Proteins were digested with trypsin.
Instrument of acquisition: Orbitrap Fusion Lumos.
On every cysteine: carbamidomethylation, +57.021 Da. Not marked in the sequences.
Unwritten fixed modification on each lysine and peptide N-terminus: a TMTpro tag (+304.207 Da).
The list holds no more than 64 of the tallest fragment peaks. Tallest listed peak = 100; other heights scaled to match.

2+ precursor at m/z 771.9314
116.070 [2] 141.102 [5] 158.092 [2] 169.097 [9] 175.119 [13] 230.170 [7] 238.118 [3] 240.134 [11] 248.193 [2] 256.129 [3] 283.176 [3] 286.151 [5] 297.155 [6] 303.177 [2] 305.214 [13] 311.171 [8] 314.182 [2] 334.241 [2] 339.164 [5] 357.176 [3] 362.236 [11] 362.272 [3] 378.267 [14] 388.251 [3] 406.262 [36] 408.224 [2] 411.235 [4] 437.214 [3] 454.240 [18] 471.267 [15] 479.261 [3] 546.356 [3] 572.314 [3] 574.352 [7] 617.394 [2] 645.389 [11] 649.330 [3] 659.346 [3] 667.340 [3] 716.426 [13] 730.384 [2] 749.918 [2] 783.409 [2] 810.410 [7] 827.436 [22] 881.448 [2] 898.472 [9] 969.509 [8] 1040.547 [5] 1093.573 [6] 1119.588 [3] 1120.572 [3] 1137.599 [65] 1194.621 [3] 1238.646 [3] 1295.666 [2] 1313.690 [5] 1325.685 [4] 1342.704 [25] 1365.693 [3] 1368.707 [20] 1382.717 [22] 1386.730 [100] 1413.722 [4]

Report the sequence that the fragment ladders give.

From precursor m/z 771.9314 and charge 2+, the neutral mass comes to 1541.848 Da.

y series, reading in from the C-terminus, initial value water plus a proton (19.018):
y1 175.119: +156.101 = R
y2 303.177: +128.058 = Q
y4 471.267: +168.090 = possibly A + P
y5 572.314: +101.047 = T
y6 659.346: +87.032 = S
y7 730.384: +71.038 = A
y8 827.436: +97.052 = P
y9 898.472: +71.036 = A
y10 969.509: +71.037 = A
y11 1040.547: +71.038 = A
y12 1137.599: +97.052 = P
The last y ion falls 405.26 short of MH+, which corresponds to T with the terminal +304.21

For the b series, read from the N-terminus and start from a proton (1.007):
b1 406.262: +405.255 = T with the terminal +304.21
b3 574.352: +168.090 = possibly A + P
b4 645.389: +71.037 = A
b5 716.426: +71.037 = A

From these steps alone: TPAAAPAST<gap 168.090>QR.

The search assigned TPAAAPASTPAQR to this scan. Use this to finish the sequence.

PA weighs 168.090, for the gap of 168.090.
The whole peptide comes to 1541.849 Da, against 1541.848 measured.

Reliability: 99%
What each peak is: y1 at 175.12, y2 at 303.18, y4 at 471.27, y5 at 572.31, y6 at 659.35, y7 at 730.38, y8 at 827.44, y9 at 898.47, y10 at 969.51, y11 at 1040.55, y12 at 1137.60, b1 at 406.26, b3 at 574.35, b4 at 645.39, b5 at 716.43, y1-NH3 at 158.09, y2-NH3 at 286.15, y4-NH3 at 454.24, y8-NH3 at 810.41, y9-NH3 at 881.45, y12-H2O at 1119.59, y12-NH3 at 1120.57, a1 at 378.27, a3 at 546.36, a4 at 617.39, int(PA-CO) at 141.10, int(PA) at 169.10, int(PAS-H2O) at 238.12, int(PAA) at 240.13, int(PAS) at 256.13, int(PAQ) at 297.16, int(PAAA) at 311.17, int(PAST) at 357.18, int(PAAAP) at 408.22, int(PAAAPA) at 479.26, tag ion at 305.21